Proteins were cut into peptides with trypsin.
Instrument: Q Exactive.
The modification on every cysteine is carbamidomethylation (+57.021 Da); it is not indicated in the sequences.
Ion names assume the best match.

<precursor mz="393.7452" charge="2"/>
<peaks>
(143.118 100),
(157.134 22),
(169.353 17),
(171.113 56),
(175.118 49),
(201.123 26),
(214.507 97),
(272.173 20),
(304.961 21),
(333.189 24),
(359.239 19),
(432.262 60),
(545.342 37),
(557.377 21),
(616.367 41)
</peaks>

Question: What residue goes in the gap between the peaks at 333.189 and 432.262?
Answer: gap=99.073; residue=valine (V); residue mass=99.068

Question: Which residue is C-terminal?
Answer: R, arginine.

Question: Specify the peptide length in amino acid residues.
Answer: The peptide is 8 residues long.

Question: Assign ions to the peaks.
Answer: 175.118 y1 +R, 333.189 y3 +AS, 432.262 y4 +V, 545.342 y5 +I, 616.367 y6 +A, 171.113 b2 +GL, 143.118 a2

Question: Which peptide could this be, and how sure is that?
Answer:
1. GLAIVASR 99%